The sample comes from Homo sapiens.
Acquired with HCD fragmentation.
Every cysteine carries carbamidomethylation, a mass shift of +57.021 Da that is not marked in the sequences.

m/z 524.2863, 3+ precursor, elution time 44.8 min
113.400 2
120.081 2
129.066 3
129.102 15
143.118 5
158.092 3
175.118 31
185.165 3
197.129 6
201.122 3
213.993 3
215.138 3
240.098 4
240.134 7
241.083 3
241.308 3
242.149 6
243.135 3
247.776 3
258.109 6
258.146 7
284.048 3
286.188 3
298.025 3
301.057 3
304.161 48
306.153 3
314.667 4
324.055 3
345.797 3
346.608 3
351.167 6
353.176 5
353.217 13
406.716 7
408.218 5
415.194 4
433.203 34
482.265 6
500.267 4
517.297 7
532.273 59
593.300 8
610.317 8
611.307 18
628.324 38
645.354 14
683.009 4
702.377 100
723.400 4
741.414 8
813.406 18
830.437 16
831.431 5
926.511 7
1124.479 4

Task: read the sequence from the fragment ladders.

Given a precursor m/z of 524.2863 and a charge of 3+, the neutral mass equals 1569.837 Da.

y series | from C-terminus | start H2O + H+ (19.018):
y1 175.118: +156.100 = R
y2 304.161: +129.043 = E
y3 433.203: +129.042 = E
y4 532.273: +99.070 = V
y5 645.354: +113.081 = L/I
y6 702.377: +57.023 = G
y7 830.437: +128.060 = Q
Difference between MH+ and the last y ion: 740.41 = residues not identified by this step

b series (read from the N-terminus; start 1.007, a proton):
b2 258.146: +257.139 = a gap that could be E + K, or R + T
b4 500.267: +242.121 = a gap that could be E + L/I, or K + N, or N + Q
b5 628.324: +128.057 = Q
b6 741.414: +113.090 = L/I

That gives [257.139][242.121]QLQGLVEER; these steps do not settle the rest. Each L may be isoleucine.

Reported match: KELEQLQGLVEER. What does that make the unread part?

KE accounts for the 257.139 gap (calc. 257.138).
LE accounts for the 242.121 gap (calc. 242.127).
The peptide's calculated mass is 1569.836 Da.

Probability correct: 99%
Peak annotations:
* 175.118 = y1
* 304.161 = y2
* 433.203 = y3
* 532.273 = y4
* 645.354 = y5
* 702.377 = y6
* 830.437 = y7
* 258.146 = b2
* 500.267 = b4
* 628.324 = b5
* 314.667 = b5²⁺
* 741.414 = b6
* 158.092 = y1-NH3
* 415.194 = y3-H2O
* 813.406 = y7-NH3
* 406.716 = y7-H2O²⁺
* 240.134 = b2-H2O
* 353.217 = b3-H2O
* 482.265 = b4-H2O
* 610.317 = b5-H2O
* 611.307 = b5-NH3
* 306.153 = b5-NH3²⁺
* 723.400 = b6-H2O
* 215.138 = int EL-CO
* 240.098 = int EQ-H2O
* 242.149 = int QL
* 243.135 = int EL
* 258.109 = int EQ